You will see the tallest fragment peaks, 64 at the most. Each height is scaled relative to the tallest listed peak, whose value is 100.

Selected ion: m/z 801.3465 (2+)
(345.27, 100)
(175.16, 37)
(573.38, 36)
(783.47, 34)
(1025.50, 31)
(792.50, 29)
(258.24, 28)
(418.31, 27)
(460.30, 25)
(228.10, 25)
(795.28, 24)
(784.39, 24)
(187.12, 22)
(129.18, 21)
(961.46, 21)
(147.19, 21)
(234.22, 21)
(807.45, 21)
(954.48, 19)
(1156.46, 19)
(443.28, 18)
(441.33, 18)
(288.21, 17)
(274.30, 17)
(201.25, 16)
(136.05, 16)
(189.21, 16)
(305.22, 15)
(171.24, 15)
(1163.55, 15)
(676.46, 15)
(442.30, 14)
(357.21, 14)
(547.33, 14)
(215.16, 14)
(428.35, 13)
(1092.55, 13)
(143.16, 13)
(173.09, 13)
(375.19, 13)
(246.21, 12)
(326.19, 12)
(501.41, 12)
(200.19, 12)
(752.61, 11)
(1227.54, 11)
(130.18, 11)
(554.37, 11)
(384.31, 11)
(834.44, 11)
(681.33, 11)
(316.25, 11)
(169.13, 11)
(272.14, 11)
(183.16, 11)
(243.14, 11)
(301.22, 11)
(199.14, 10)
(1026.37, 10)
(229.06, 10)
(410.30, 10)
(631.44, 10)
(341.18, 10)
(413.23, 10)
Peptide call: STGEAMAM[Oxidation]MEELASK (confidence 95%)
Formula: C63H108N16O26S3
Calculated monoisotopic mass: 1600.6783 Da
Precursor mass error: +0.1 ppm
Cleavages seen: 13 of 14
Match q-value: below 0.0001
Observed mass: 1600.678 Da
Identified fragments: 147.19 = y1+, 234.22 = y2+, 305.22 = y3+, 418.31 = y4+, 547.33 = y5+, 676.46 = y6+, 807.45 = y7+, 954.48 = y8+, 1025.50 = y9+, 1156.46 = y10+, 1227.54 = y11+, 189.21 = b2+, 246.21 = b3+, 375.19 = b4+, 795.28 = b8+, 129.18 = y1-H2O+, 288.21 = y3-NH3+, 228.10 = b3-H2O+, 357.21 = b4-H2O+, 792.50 = precursor-H2O++, 1026.37 = y9+ iso1

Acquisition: Sampled organism(s): Salmonella phage SPN3US. Recorded for this sample: material: cells; medium: M9CA medium with glucose. Proteolytic enzyme: trypsin. The experiment used Orbitrap Fusion Lumos as its mass spectrometer. MS2 resolution: low (0.5 m/z tolerance).